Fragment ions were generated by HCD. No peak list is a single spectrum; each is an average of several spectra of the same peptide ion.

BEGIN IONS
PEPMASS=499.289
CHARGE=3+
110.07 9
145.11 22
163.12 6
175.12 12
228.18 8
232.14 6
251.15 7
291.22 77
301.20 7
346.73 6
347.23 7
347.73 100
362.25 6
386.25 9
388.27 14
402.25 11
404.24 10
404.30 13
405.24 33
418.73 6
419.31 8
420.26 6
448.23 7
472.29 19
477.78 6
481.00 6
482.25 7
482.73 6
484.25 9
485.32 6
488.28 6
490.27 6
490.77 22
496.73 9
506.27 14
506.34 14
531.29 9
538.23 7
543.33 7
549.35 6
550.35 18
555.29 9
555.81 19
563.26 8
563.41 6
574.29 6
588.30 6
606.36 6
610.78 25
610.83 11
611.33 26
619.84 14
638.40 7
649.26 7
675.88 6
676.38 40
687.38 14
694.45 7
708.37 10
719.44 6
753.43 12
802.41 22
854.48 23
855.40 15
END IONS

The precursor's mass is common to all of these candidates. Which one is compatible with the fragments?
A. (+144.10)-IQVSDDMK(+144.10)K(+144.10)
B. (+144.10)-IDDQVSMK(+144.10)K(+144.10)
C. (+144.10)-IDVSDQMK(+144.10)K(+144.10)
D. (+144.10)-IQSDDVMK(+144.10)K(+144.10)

A, which is (+144.10)-IQVSDDMK(+144.10)K(+144.10). Matched fragment ions of the b and y series: 12 for A, 6 for B, 7 for C and 9 for D.

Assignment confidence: secure
Marked peaks: tag ion (145.11), y1 (291.22), y3^2 (347.73), b2 (386.25), MK(+144.10) internal (404.24), y4^2 (405.24), b3 (485.32), y6^2 (506.27), y7^2 (555.81), y2 (563.41), y8-H2O^2 (610.83), y8-NH3^2 (611.33), y8^2 (619.84), b5 (687.38), y3 (694.45), b6 (802.41)